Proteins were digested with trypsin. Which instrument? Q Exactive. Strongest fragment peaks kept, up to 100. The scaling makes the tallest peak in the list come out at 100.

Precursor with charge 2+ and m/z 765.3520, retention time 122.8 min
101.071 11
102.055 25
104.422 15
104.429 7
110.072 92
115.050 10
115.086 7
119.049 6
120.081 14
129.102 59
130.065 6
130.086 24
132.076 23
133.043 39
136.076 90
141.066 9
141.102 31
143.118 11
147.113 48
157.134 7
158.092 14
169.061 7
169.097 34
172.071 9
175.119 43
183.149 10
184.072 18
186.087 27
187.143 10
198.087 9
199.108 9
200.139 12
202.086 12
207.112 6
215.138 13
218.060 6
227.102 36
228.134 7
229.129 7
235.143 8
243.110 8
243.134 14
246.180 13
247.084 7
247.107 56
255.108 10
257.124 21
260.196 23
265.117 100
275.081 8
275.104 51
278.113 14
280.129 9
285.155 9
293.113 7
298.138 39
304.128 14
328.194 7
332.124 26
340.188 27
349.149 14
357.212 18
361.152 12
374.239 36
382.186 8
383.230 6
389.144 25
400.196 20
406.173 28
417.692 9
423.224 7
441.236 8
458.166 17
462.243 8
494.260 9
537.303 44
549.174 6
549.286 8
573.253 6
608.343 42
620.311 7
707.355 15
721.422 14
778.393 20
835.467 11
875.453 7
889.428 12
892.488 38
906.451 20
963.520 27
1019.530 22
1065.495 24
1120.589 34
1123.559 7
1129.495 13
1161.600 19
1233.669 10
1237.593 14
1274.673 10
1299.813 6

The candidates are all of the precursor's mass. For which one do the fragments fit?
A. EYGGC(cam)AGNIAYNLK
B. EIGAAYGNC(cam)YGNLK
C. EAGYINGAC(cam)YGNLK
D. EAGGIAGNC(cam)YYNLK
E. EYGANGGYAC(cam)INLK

Option A: EYGGC(cam)AGNIAYNLK.

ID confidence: probable
Peak identities:
a1+	102.055
y1-H2O+	129.102
y1-NH3+	130.086
immonium C(cam)	133.043
immonium Y	136.076
y1+	147.113
internal AGN	243.110
y2+	260.196
a2+	265.117
internal GGC(cam)	275.081
b2-H2O+	275.104
internal YGG	278.113
internal GNI	285.155
b2+	293.113
b3-H2O+	332.124
internal AYN	349.149
y3-NH3+	357.212
y3+	374.239
b4-H2O+	389.144
y4+	537.303
b5-H2O+	549.174
y5+	608.343
y6+	721.422
y7+	835.467
y8-NH3+	875.453
y8+	892.488
y9+	963.520
y10+	1123.559
y12+	1237.593
Probable second peptide in the scan: APELTLQASASSEVK, 2+, precursor 765.90. Ions: b2+ 169.097, y2+ 246.180, b3+ 298.138, y5+ 549.286, y7+ 707.355, y8+ 778.393, y9+ 906.451, y10+ 1019.530, y11+ 1120.589, y12+ 1233.669